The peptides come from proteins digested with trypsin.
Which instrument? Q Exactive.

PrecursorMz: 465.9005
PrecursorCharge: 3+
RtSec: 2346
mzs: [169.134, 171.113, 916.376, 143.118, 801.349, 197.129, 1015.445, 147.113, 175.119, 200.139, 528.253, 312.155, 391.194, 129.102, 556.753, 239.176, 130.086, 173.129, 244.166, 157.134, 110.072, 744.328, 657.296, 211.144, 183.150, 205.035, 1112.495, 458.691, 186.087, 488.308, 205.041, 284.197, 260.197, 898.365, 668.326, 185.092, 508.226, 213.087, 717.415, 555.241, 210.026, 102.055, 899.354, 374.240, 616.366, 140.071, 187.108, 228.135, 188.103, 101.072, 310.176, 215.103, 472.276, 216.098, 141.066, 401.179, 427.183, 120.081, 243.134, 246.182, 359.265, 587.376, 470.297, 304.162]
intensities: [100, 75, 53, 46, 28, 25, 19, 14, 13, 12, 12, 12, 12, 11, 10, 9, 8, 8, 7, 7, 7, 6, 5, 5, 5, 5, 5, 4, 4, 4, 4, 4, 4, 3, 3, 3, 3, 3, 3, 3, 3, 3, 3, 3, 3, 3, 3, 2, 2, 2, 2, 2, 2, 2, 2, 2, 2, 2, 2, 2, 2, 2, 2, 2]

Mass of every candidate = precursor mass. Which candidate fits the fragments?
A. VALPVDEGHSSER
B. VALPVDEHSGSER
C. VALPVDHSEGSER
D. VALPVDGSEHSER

Which one? D, VALPVDGSEHSER. b and y ions that find a matching peak: 13 for A, 13 for B, 13 for C and 16 for D.

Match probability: 99%
Fragment matches: 102.055: immonium E, 110.072: immonium H, 143.118: a2, 169.134: PV-28 internal, 171.113: b2, 175.119: y1, 183.150: LP-28 internal, 187.108: VD-28 internal, 197.129: PV internal, 211.144: LP internal, 215.103: VD internal, 284.197: b3, 304.162: y2, 312.155: PVD internal, 391.194: y3, 401.179: y7(2+), 458.691: y8(2+), 508.226: y9(2+), 528.253: y4, 556.753: y10(2+), 657.296: y5, 744.328: y6, 801.349: y7, 898.365: y8-18, 899.354: y8-17, 916.376: y8, 1015.445: y9, 1112.495: y10